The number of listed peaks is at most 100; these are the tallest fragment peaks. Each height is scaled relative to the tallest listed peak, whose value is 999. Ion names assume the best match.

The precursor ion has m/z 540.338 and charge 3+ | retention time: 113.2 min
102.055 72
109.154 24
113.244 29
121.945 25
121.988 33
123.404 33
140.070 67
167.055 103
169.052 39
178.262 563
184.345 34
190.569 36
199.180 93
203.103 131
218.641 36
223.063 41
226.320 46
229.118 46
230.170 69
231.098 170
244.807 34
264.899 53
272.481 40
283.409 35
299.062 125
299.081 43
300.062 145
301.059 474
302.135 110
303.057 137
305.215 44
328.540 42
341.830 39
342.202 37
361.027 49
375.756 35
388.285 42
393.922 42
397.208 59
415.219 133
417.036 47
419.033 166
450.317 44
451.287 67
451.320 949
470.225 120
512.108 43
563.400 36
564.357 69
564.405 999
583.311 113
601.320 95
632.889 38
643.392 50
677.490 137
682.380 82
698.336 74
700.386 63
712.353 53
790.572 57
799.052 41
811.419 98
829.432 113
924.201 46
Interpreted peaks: 102.055 is immonium E, 203.103 is a2, 229.118 is int(VE), 231.098 is b2, 302.135 is b3, 305.215 is whole tag, 342.202 is int(VEL), 397.208 is b4-H2O, 415.219 is b4, 451.320 is y1, 564.405 is y2, 583.311 is b6-H2O, 601.320 is b6, 677.490 is y3, 682.380 is b7-H2O, 700.386 is b7, 790.572 is y4, 811.419 is b8-H2O, 829.432 is b8
First choice: TEALSVVELLLK(tmtpro)
Confidence: almost certain
Calculated monoisotopic mass: 1617.9878 Da
Explained intensity: 50%
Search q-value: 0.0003
Protein: Proteasome adapter and scaffold protein ECM29 (Ecpas, Q6PDI5)
Protein positions: 1780-1791
Organism: Mus musculus

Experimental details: The sample was taken from Mus musculus. The sample: material: heart. The protein sample was treated with trypsin for digestion. Fragmentation was carried out by HCD, with Orbitrap Fusion Lumos as the instrument.